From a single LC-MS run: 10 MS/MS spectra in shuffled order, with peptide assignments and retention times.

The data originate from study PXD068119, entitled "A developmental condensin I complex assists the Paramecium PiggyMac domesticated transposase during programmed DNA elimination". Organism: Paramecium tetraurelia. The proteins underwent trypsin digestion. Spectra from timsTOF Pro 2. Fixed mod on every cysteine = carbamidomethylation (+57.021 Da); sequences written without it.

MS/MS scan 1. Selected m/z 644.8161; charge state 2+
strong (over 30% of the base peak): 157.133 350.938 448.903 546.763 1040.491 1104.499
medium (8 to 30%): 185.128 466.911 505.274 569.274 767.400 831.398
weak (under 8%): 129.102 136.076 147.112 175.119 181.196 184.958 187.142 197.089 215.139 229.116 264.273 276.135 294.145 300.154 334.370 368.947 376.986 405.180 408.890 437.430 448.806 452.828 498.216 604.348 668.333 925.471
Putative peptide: AIDGTYVFQM(ox)K
Confidence in the match: near certain
Peaks accounted for: y1-H2O at 129.102, immonium Y at 136.076, y1 at 147.112, a2 at 157.133, b2 at 185.128, internal ID at 229.116, y2-H2O at 276.135, y2 at 294.145, b3 at 300.154, y3-NH3 at 405.180, y4-CH4SO at 505.274, y4 at 569.274, y5 at 668.333, y6-CH4SO at 767.400, y6 at 831.398, y8-CH4SO at 925.471, y9 at 1104.499
RT: 45.9 min

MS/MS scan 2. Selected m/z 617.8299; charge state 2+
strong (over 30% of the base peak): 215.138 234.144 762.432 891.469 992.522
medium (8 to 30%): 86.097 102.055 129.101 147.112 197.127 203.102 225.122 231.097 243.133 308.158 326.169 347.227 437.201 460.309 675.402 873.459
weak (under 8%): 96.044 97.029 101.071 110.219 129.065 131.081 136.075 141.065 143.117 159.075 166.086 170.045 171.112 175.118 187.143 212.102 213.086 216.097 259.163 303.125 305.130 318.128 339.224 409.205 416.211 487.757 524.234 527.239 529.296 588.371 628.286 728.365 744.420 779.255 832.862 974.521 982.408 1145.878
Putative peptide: ELTESSQLLSK
Confidence in the match: near certain
Peaks accounted for: immonium L/I at 86.097, immonium Q at 101.071, a1 at 102.055, y1-H2O at 129.101, y1 at 147.112, internal TE-CO at 203.102, internal TE-H2O at 213.086, a2 at 215.138, internal SQ at 216.097, b2-H2O at 225.122, internal TE at 231.097, y2 at 234.144, b2 at 243.133, internal TES at 318.128, b3-H2O at 326.169, y3 at 347.227, internal SSQL at 416.211, y4 at 460.309, y9-H2O++ at 487.757, y5 at 588.371, y6 at 675.402, y7-H2O at 744.420, y7 at 762.432, y8-H2O at 873.459, y8 at 891.469, y9-H2O at 974.521, y9 at 992.522
RT: 37.1 min

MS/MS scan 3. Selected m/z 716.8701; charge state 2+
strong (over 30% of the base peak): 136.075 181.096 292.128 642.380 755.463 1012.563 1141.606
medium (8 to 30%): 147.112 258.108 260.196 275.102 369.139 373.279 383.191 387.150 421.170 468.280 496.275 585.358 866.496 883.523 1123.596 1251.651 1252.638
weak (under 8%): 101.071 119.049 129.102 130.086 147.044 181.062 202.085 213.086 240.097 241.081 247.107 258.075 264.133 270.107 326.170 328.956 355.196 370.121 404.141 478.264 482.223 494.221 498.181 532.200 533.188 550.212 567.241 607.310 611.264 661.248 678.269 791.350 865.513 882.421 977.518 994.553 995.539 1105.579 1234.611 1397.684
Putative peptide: YQEEQIGPDILK
Confidence in the match: near certain
Peaks accounted for: immonium Q at 101.071, y1-H2O at 129.102, y1-NH3 at 130.086, immonium Y at 136.075, y1 at 147.112, internal PD at 213.086, internal QE-H2O at 240.097, internal QE at 258.108, y2 at 260.196, a2 at 264.133, internal GPD at 270.107, b2-NH3 at 275.102, b2 at 292.128, internal PDI at 326.170, internal QEE-H2O at 369.139, y3 at 373.279, internal IGPD at 383.191, internal QEE at 387.150, b3-NH3 at 404.141, b3 at 421.170, b4-H2O at 532.200, b4-NH3 at 533.188, b4 at 550.212, y5 at 585.358, y6 at 642.380, b5-NH3 at 661.248, b5 at 678.269, y7 at 755.463, b6 at 791.350, y8-H2O at 865.513, y8-NH3 at 866.496, y8 at 883.523, y9-H2O at 994.553, y9-NH3 at 995.539, y9 at 1012.563, y10-H2O at 1123.596, y10 at 1141.606, y11-H2O at 1251.651, y11-NH3 at 1252.638
RT: 53.1 min

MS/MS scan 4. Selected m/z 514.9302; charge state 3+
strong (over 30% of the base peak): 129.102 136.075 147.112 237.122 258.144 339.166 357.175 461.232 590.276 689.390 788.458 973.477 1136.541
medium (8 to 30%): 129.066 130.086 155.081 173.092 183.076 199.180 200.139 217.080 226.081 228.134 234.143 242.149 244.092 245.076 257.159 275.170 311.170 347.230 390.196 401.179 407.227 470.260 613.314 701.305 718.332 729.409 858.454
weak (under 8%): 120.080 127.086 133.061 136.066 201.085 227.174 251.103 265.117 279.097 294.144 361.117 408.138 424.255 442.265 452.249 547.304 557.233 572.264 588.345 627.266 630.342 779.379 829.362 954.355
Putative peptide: ENLILNQQEADQK
Confidence in the match: near certain
Peaks accounted for: y1-H2O at 129.102, y1-NH3 at 130.086, y1 at 147.112, b2-H2O at 226.081, b2 at 244.092, y2-H2O at 257.159, y2-NH3 at 258.144, y2 at 275.170, b3-H2O at 339.166, b3 at 357.175, y3 at 390.196, a4 at 442.265, b4-H2O at 452.249, y4 at 461.232, b4 at 470.260, y5-H2O at 572.264, y5 at 590.276, y6-NH3 at 701.305, y6 at 718.332, y7-NH3 at 829.362
RT: 36.3 min

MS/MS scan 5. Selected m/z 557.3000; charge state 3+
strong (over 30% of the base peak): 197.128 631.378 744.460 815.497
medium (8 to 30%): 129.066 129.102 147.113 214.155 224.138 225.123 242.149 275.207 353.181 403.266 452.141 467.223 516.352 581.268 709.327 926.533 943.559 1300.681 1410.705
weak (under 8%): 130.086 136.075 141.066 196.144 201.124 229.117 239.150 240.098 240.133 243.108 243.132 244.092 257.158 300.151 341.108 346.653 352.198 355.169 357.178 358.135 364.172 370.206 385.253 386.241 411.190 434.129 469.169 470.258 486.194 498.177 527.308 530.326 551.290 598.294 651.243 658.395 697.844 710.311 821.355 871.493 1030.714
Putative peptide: QLQDNQQALDLQKK
Confidence in the match: near certain
Peaks accounted for: y1-H2O at 129.102, y1-NH3 at 130.086, y1 at 147.113, internal LD-CO at 201.124, a2 at 214.155, b2-H2O at 224.138, b2-NH3 at 225.123, internal LD at 229.117, b2 at 242.149, internal NQ at 243.108, internal QD at 244.092, internal QK at 257.158, y2 at 275.207, b3-H2O at 352.198, b3-NH3 at 353.181, internal LQD at 357.178, internal QDN at 358.135, b3 at 370.206, y3-H2O at 385.253, y3-NH3 at 386.241, y3 at 403.266, b4-H2O at 467.223, internal LDLQ at 470.258, internal QDNQ at 486.194, y4 at 516.352, y9-H2O++ at 527.308, precursor-H2O+++ at 551.290, b5-H2O at 581.268, y5 at 631.378, b6-H2O at 709.327, b6-NH3 at 710.311, y6 at 744.460, y7 at 815.497, y8-NH3 at 926.533, y8 at 943.559, y11 at 1300.681
RT: 25.0 min

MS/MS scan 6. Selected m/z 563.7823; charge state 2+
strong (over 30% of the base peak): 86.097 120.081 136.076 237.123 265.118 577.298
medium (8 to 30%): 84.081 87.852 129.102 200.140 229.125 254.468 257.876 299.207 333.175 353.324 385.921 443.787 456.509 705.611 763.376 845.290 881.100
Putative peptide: TYVWPFEGK
Confidence in the match: near certain
Peaks accounted for: immonium K-NH3 at 84.081, immonium F at 120.081, y1-H2O at 129.102, immonium Y at 136.076, a2 at 237.123, b2 at 265.118, y3 at 333.175, y5 at 577.298, y6 at 763.376
RT: 62.9 min

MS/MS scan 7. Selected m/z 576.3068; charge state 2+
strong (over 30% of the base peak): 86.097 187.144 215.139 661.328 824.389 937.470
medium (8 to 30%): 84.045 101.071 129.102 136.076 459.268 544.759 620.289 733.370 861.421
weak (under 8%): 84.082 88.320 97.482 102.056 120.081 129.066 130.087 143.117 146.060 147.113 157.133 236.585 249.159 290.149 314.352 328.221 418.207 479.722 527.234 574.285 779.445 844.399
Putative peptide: TIIYSDVQGR
Confidence in the match: near certain
Peaks accounted for: immonium Q-NH3 at 84.045, immonium L/I at 86.097, immonium Q at 101.071, immonium Y at 136.076, a2 at 187.144, b2 at 215.139, b3 at 328.221, y4 at 459.268, y5 at 574.285, y6 at 661.328, y7 at 824.389, y8 at 937.470
RT: 33.5 min

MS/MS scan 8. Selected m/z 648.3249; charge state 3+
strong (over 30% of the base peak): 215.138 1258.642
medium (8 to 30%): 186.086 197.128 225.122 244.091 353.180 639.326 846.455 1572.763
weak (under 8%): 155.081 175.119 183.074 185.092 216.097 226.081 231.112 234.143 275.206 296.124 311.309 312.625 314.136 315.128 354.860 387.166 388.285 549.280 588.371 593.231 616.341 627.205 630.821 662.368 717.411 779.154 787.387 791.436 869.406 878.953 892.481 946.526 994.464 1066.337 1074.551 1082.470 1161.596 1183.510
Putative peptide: EIQANEPSEVEEAEIKK
Confidence in the match: near certain
Peaks accounted for: internal PS at 185.092, internal AN at 186.086, a2 at 215.138, internal NE-CO at 216.097, b2-H2O at 225.122, internal NE-H2O at 226.081, internal NE at 244.091, y2 at 275.206, internal ANE at 315.128, b3-H2O at 353.180, y3 at 388.285, y5 at 588.371, y6 at 717.411, y7 at 846.455, b8 at 869.406, y9 at 1074.551, y10 at 1161.596, y11 at 1258.642, y14 at 1572.763
RT: 33.9 min

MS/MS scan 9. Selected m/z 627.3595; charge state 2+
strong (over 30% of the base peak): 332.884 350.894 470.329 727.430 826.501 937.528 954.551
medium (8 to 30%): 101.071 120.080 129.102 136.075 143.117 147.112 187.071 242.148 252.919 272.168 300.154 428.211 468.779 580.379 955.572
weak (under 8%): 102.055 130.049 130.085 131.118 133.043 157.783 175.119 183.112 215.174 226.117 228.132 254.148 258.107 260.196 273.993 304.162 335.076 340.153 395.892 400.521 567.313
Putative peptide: DAIQVEQPIIK
Confidence in the match: near certain
Peaks accounted for: immonium Q at 101.071, immonium E at 102.055, y1-H2O at 129.102, y1-NH3 at 130.085, y1 at 147.112, b2 at 187.071, y2 at 260.196, b3 at 300.154, b4 at 428.211, y8-H2O++ at 468.779, y4 at 470.329, y6 at 727.430, y7 at 826.501, y8-NH3 at 937.528, y8 at 954.551
RT: 51.3 min

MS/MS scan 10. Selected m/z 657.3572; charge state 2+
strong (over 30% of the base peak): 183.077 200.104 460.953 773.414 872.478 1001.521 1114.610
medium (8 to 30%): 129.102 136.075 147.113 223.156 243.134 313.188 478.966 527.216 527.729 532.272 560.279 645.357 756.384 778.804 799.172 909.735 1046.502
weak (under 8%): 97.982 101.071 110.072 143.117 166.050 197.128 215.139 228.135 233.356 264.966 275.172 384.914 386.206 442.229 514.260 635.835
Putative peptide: AQLEVQIQEQK
Confidence in the match: near certain
Peaks accounted for: immonium Q at 101.071, y1-H2O at 129.102, y1 at 147.113, b2-NH3 at 183.077, b2 at 200.104, internal LE-CO at 215.139, internal VQ at 228.135, internal LE at 243.134, y2 at 275.172, b3 at 313.188, y3-H2O at 386.206, b4 at 442.229, y4-H2O at 514.260, y4 at 532.272, y5 at 645.357, y6-NH3 at 756.384, y6 at 773.414, y7 at 872.478, y8 at 1001.521, y9 at 1114.610
RT: 34.9 min